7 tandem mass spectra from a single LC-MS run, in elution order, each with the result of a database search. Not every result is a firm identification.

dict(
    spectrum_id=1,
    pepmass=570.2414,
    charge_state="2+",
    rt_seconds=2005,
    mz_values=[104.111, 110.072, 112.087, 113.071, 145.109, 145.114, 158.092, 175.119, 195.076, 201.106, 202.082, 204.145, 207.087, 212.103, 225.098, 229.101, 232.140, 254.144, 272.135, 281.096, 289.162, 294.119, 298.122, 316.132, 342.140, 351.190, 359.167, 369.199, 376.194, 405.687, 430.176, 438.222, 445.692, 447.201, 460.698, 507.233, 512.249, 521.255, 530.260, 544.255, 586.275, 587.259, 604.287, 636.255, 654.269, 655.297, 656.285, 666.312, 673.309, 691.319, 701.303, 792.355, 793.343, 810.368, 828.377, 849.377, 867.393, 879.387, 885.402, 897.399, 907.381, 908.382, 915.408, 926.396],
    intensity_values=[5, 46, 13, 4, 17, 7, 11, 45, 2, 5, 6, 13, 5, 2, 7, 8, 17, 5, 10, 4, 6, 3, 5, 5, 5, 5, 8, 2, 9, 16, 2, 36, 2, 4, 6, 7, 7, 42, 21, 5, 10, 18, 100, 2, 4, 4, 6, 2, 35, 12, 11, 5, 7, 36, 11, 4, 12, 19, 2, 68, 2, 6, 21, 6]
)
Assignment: (+144.10)-SHS(+79.97)PMSNR
Probability: 0.99
Monoisotopic mass: 1138.4712 Da
Cleavages seen: 7 of 7
Source protein: Transformer-2 protein homolog alpha (Tra2a, Q6PFR5)
Taxon: Mus musculus
Fragment matches: 110.072 (H immonium) | 112.087 (R-NH3 immonium) | 145.109 (whole tag) | 158.092 (y1-NH3) | 175.119 (y1) | 201.106 (PM-CO internal) | 202.082 (SN internal) | 204.145 (a1) | 229.101 (PM internal) | 232.140 (b1) | 272.135 (y2-NH3) | 289.162 (y2) | 298.122 (PMS-H2O internal) | 316.132 (PMS internal) | 351.190 (b2-H2O) | 359.167 (y3-NH3) | 369.199 (b2) | 376.194 (y3) | 405.687 (y7-H3PO4^2) | 430.176 (PMSN internal) | 438.222 (b3-H3PO4) | 507.233 (y4) | 521.255 (prec-H3PO4^2) | 586.275 (y5-H2O) | 587.259 (y5-NH3) | 604.287 (y5) | 666.312 (b5-H3PO4) | 673.309 (y6-H3PO4) | 810.368 (y7-H3PO4) | 867.393 (b7-H3PO4)

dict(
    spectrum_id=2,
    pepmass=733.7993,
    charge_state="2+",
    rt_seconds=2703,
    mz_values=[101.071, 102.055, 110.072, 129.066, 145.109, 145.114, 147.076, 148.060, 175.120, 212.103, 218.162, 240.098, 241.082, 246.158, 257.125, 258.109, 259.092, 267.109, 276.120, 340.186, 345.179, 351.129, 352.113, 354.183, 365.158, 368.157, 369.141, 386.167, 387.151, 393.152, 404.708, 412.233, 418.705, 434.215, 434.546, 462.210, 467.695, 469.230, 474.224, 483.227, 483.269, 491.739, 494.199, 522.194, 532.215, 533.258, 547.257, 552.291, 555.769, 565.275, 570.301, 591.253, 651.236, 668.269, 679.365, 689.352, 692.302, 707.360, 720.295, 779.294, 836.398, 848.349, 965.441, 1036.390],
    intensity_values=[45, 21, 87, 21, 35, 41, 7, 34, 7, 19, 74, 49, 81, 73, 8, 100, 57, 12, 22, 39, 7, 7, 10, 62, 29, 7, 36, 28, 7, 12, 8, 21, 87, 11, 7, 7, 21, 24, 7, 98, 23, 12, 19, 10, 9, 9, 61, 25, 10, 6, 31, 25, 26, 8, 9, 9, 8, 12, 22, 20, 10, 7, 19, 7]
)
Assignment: (+144.10)-TPS(+79.97)ASHEEQQE
Probability: 0.90
Alternatives: (+144.10)-TPSAS(+79.97)HEEQQE [0.05]
The doubt is over which residue is modified.
Monoisotopic mass: 1465.5844 Da
Cleavages seen: 6 of 10
Source protein: Small glutamine-rich tetratricopeptide repeat-containing protein alpha (Sgta, Q8BJU0)
Taxon: Mus musculus
Fragment matches, taking the likeliest candidate: 101.071 (Q immonium) | 102.055 (E immonium) | 110.072 (H immonium) | 145.109 (whole tag) | 148.060 (y1) | 218.162 (a1) | 246.158 (b1) | 257.125 (QQ internal) | 258.109 (y2-H2O) | 259.092 (y2-NH3) | 267.109 (HE internal) | 276.120 (y2) | 354.183 (b6-H3PO4^2) | 386.167 (y3-H2O) | 387.151 (y3-NH3) | 412.233 (b3-H3PO4) | 418.705 (b7-H3PO4^2) | 467.695 (b7^2) | 483.227 (b8-H3PO4^2) | 483.269 (b4-H3PO4) | 532.215 (b8^2) | 547.257 (b9-H3PO4^2) | 570.301 (b5-H3PO4) | 668.269 (b5) | 707.360 (b6-H3PO4) | 836.398 (b7-H3PO4) | 965.441 (b8-H3PO4)

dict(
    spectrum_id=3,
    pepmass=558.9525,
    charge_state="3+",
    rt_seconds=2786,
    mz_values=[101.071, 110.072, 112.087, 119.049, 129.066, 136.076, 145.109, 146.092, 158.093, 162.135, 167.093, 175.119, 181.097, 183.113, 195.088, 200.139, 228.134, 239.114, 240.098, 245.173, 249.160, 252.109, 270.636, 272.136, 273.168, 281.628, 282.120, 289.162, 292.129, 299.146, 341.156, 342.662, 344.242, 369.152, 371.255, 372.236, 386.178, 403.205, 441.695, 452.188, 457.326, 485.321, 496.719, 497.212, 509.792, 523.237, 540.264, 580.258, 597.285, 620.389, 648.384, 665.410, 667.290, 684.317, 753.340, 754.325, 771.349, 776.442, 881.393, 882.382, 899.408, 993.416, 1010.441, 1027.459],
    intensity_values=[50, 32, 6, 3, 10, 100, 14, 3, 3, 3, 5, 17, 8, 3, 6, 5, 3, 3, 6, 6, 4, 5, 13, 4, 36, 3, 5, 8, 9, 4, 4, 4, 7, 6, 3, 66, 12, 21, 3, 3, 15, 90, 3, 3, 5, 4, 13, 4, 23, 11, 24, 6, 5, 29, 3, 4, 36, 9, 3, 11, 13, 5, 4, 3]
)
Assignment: (+144.10)-QVLYQQSSGHNNR
Probability: 0.99
Monoisotopic mass: 1673.8356 Da
Cleavages seen: 12 of 12
Source protein: Mammalian ependymin-related protein 1 (Epdr1, Q99M71)
Taxon: Mus musculus
Fragment matches: 101.071 (Q immonium) | 110.072 (H immonium) | 112.087 (R-NH3 immonium) | 136.076 (Y immonium) | 145.109 (whole tag) | 158.093 (y1-NH3) | 167.093 (GH-CO internal) | 175.119 (y1) | 195.088 (GH internal) | 245.173 (a1) | 252.109 (HN internal) | 270.636 (y4^2) | 272.136 (y2-NH3) | 273.168 (b1) | 282.120 (SGH internal) | 289.162 (y2) | 292.129 (YQ internal) | 299.146 (y5^2) | 342.662 (y6^2) | 344.242 (a2) | 369.152 (SSGH internal) | 372.236 (b2) | 386.178 (y7^2) | 403.205 (y3) | 441.695 (y8-NH3^2) | 457.326 (a3) | 485.321 (b3) | 523.237 (y4-NH3) | 540.264 (y4) | 580.258 (y5-NH3) | 597.285 (y5) | 620.389 (a4) | 648.384 (b4) | 667.290 (y6-NH3) | 684.317 (y6) | 753.340 (y7-H2O) | 754.325 (y7-NH3) | 771.349 (y7) | 776.442 (b5) | 881.393 (y8-H2O) | 882.382 (y8-NH3) | 899.408 (y8) | 1010.441 (y9-NH3) | 1027.459 (y9)

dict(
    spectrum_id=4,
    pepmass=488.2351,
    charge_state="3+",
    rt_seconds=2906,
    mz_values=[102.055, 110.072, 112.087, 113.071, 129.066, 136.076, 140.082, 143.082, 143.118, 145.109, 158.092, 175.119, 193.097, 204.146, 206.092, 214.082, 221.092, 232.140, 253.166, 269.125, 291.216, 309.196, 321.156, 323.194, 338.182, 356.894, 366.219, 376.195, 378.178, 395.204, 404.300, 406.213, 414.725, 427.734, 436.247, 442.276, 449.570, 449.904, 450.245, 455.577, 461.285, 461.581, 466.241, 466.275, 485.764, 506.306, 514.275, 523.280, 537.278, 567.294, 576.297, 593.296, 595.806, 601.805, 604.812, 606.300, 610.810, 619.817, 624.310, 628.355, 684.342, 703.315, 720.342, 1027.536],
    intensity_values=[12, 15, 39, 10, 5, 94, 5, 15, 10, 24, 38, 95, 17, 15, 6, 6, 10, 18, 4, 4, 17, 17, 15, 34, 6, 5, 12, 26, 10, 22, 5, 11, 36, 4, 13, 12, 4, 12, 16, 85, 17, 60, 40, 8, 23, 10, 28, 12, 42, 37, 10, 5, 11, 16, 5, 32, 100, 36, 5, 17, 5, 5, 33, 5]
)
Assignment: (+144.10)-SSGLRNS(+79.97)AAGYR
Probability: 0.99
Monoisotopic mass: 1461.6847 Da
Cleavages seen: 8 of 11
Source protein: Leucyl-cystinyl aminopeptidase (Lnpep, Q8C129)
Taxon: Mus musculus
Fragment matches: 112.087 (R-NH3 immonium) | 129.066 (AG internal) | 136.076 (Y immonium) | 143.082 (AA internal) | 145.109 (whole tag) | 158.092 (y1-NH3) | 175.119 (y1) | 193.097 (GY-CO internal) | 204.146 (a1) | 221.092 (GY internal) | 232.140 (b1) | 321.156 (y2-NH3) | 323.194 (b5^2) | 338.182 (y2) | 376.195 (b3) | 378.178 (y3-NH3) | 395.204 (y3) | 414.725 (b7-H3PO4^2) | 450.245 (b8-H3PO4^2) | 455.577 (prec-H3PO4^3) | 466.241 (y4) | 485.764 (b9-H3PO4^2) | 514.275 (b10-H3PO4^2) | 537.278 (y5) | 567.294 (y11-H3PO4^2) | 595.806 (b11-H3PO4^2) | 606.300 (y6-H3PO4) | 628.355 (b5-NH3) | 720.342 (y7-H3PO4) | 1027.536 (b10-H3PO4)

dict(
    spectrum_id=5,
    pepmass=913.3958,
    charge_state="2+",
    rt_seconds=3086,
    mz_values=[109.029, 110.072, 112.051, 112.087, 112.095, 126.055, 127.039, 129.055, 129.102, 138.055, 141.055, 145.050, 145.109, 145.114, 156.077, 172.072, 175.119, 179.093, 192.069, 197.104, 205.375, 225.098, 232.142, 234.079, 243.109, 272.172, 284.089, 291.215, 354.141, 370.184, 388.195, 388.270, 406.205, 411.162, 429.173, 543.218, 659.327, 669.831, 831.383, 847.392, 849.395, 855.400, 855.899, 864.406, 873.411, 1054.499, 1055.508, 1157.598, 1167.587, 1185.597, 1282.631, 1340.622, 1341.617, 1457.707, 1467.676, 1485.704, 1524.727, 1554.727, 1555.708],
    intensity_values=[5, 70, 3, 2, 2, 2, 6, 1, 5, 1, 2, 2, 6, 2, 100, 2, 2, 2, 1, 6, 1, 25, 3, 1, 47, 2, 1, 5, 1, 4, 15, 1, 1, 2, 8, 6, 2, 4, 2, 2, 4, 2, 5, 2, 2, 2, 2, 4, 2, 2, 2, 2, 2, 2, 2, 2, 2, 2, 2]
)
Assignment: (+144.10)-SSS(+79.97)PRGEASSLNGESH
Probability: 0.60
Alternatives: (+144.10)-SSSPRGEAS(+79.97)SLNGESH [0.10]; (+144.10)-SS(+79.97)SPRGEASSLNGESH [0.10]; (+144.10)-SSSPRGEASS(+79.97)LNGESH [0.10]
The doubt is over which residue is modified.
Source protein: YY1-associated factor 2 (Yaf2, Q99LW6)
Taxon: Mus musculus
Fragment matches, taking the likeliest candidate: 110.072 (H immonium) | 112.087 (R-NH3 immonium) | 145.109 (whole tag) | 156.077 (y1) | 172.072 (NG internal) | 225.098 (y2-H2O) | 232.142 (b1) | 243.109 (y2) | 354.141 (y3-H2O) | 388.195 (b3-H3PO4) | 411.162 (y4-H2O) | 429.173 (y4) | 543.218 (y5) | 864.406 (prec-H3PO4^2) | 1185.597 (b11-H3PO4) | 1340.622 (y13) | 1341.617 (y13 M+1) | 1485.704 (b14-H3PO4)

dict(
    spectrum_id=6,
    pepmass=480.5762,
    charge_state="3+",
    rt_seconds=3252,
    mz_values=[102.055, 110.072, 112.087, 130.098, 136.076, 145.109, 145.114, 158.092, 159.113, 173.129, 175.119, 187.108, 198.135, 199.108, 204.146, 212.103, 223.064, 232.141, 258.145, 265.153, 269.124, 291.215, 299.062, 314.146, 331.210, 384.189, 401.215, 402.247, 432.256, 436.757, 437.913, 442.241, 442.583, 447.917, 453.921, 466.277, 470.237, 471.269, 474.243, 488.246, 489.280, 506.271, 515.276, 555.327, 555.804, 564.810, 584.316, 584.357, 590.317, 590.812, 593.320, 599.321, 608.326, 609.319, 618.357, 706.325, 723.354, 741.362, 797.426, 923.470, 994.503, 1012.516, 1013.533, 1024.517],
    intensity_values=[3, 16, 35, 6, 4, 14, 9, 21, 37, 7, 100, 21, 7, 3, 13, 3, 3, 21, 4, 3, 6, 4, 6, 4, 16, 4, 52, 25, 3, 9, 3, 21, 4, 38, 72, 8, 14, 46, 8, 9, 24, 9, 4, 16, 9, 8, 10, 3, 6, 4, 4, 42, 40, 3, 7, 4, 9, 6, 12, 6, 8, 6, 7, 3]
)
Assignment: (+144.10)-SVASLNRS(+79.97)PER
Probability: 0.90
Alternatives: (+144.10)-SVAS(+79.97)LNRSPER [0.10]
The doubt is over which residue is modified.
Monoisotopic mass: 1438.7051 Da
Cleavages seen: 7 of 10
Source protein: Tyrosine-protein phosphatase non-receptor type 13 (Ptpn13, Q64512)
Taxon: Mus musculus
Fragment matches, taking the likeliest candidate: 102.055 (E immonium) | 112.087 (R-NH3 immonium) | 145.109 (whole tag) | 158.092 (y1-NH3) | 175.119 (y1) | 204.146 (a1) | 232.141 (b1) | 258.145 (VAS internal) | 331.210 (b2) | 384.189 (y3-NH3) | 401.215 (y3) | 402.247 (b3) | 436.757 (b7^2) | 447.917 (prec-H3PO4^3) | 470.237 (y4-H3PO4) | 471.269 (b4-H2O) | 489.280 (b4) | 506.271 (y9-H3PO4^2) | 555.804 (y10-H3PO4^2) | 584.316 (b10-H3PO4^2) | 584.357 (b5-H2O)

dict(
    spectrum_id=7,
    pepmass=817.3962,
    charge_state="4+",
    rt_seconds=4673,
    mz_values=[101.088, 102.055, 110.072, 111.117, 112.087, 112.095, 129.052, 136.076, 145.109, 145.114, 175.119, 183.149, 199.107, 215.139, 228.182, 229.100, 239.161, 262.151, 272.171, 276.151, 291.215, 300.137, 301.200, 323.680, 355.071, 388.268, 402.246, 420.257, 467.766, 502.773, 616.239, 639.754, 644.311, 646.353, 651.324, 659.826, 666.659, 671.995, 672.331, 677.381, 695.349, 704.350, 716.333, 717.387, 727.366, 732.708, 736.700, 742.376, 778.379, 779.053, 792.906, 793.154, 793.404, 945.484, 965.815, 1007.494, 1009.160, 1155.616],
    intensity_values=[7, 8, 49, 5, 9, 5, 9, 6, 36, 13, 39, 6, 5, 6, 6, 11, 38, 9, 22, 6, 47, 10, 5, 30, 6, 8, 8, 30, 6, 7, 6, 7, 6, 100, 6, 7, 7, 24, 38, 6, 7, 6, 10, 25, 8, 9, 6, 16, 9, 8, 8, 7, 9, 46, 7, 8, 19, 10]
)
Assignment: (+144.10)-MNS(+79.97)NNRDSSALNHSSK(+144.10)PLPMAPEEK(+144.10)
Probability: 0.30
Alternatives: (+144.10)-MNSNNRDSS(+79.97)ALNHSSK(+144.10)PLPMAPEEK(+144.10) [0.15]; (+144.10)-MNSNNRDSSALNHS(+79.97)SK(+144.10)PLPMAPEEK(+144.10) [0.15]; (+144.10)-MNSNNRDS(+79.97)SALNHSSK(+144.10)PLPMAPEEK(+144.10) [0.15]; another sequence or form [0.25]
The doubt is over which residue is modified.
Fragment matches, taking the likeliest candidate: 102.055 (E immonium) | 110.072 (H immonium) | 112.087 (R-NH3 immonium) | 145.109 (whole tag) | 229.100 (PM internal) | 276.151 (b1) | 291.215 (y1) | 300.137 (PMA internal) | 323.680 (y4^2) | 402.246 (y2-H2O) | 420.257 (y2) | 646.353 (y4) | 717.387 (y5) | 792.906 (prec-H3PO4^4) | 793.154 (prec-H3PO4^4 M+1) | 793.404 (prec-H3PO4^4 M+2) | 945.484 (y7) | 1007.494 (b16-H3PO4^2) | 1155.616 (y9)

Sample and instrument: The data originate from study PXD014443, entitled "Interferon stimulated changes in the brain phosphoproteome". The sample was taken from Mus musculus. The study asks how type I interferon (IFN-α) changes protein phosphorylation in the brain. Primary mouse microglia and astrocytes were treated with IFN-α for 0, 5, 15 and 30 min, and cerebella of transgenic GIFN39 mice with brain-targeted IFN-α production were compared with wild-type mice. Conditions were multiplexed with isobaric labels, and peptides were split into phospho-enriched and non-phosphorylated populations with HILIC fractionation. Sample conditions: material: primary astrocytes; extract: singly phosphorylated peptides; fraction: 2. Protease used: trypsin. What were the spectra measured on? Q Exactive.